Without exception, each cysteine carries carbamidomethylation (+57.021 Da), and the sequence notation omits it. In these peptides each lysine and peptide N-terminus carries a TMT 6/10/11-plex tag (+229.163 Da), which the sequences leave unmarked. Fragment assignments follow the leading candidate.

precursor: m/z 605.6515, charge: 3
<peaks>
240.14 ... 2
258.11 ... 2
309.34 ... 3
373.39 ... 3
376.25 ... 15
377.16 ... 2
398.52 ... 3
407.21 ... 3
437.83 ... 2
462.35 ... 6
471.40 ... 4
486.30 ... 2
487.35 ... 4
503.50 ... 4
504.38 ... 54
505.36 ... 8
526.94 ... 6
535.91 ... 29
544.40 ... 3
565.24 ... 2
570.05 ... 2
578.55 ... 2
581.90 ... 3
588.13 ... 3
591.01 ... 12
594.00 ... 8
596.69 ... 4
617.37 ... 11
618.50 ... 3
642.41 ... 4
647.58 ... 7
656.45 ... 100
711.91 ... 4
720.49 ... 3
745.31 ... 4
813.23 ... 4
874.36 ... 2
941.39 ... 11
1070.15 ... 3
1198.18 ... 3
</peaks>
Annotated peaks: 309.34 = y3++ | 373.39 = y4++ | 376.25 = y1+ | 377.16 = y1+ isotope | 407.21 = b5++ | 437.83 = y5++ | 462.35 = b6-H2O++ | 471.40 = b6++ | 486.30 = y2-H2O+ | 504.38 = y2+ | 505.36 = y2+ isotope | 535.91 = b7++ | 565.24 = b3+ | 591.01 = b8-H2O++ | 617.37 = y3+ | 618.50 = y3+ isotope | 656.45 = b9++ | 720.49 = b10++ | 745.31 = y4+ | 813.23 = b5+ | 874.36 = y5+ | 941.39 = b6+
Sequence: STM[Oxidation]M[Oxidation]TQEQIQK
P(correct): 99%
Other candidates: none found
Molecular formula: C69[13C]8H133N17[15N]2O26S2
Calculated mass: 1813.9320 Da
Bond coverage: 7 of 10
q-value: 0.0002
Protein match: Unconventional myosin-VI (MYO6, Q9UM54)
Protein positions: 887-897
Residues the ladder does not order: S1-M3, M4-T5

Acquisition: The sample is from Homo sapiens. Conditions of this sample: run type: fraction series; material: hiPSC-derived pancreatic endocrine cells and adult pancreatic islets (mixed in TMT pool); extract: basic pH reversed-phase peptide fraction. Cleavage enzyme: trypsin. Recorded with CID fragmentation (instrument: Orbitrap Fusion). Fragment masses are of low resolution, good to about 0.5 m/z.